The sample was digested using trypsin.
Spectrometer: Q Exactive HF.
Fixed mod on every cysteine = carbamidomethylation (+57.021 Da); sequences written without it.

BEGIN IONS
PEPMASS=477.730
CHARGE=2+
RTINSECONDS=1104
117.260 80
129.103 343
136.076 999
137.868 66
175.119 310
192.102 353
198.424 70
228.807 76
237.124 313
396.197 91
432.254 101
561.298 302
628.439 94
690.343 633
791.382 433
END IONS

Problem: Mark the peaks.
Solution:
136.08: imm. Y
175.12: y(1)
237.12: a(2)
396.20: y(6)^2
432.25: y(3)
561.30: y(4)
690.34: y(5)
791.38: y(6)

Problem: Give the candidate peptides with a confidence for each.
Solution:
1) YTEEKER (confidence 99%)

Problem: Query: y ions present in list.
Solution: y1, y3, y4, y5 and y6.

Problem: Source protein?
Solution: Actin filament-associated protein 1-like 2 (AFAP1L2, Q8N4X5), residues 668 to 674.